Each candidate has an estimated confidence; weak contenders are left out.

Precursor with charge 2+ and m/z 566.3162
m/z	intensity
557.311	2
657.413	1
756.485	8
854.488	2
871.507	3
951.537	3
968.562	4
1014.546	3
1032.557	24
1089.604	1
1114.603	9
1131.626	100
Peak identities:
precursor-H2O²⁺	557.311
y6	756.485
y7-NH3	854.488
y7	871.507
y8-NH3	951.537
y8	968.562
b8	1014.546
precursor	1131.626
Sequences that fit: {"YPDKTRPRV": "firm"}
Modified residues: none | Molecular formula: C50H82N16O14 | Backbone bonds with an ion: 4 of 8 | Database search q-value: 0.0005 | Species: Homo sapiens | Neutral mass: 1130.618 Da

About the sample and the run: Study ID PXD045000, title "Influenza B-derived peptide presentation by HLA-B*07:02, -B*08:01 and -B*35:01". Organism(s): Homo sapiens. Recorded for this sample: strain: C1R.B*07:02; material: B-lymphoblastoid cells; genotype: transfected with HLA-B*07:02; treatment: uninfected; extract: HLA class I peptides immunopurified with W6/32 antibody; fraction: pool 7. Protease: none. Mass spectrometer used: Q Exactive.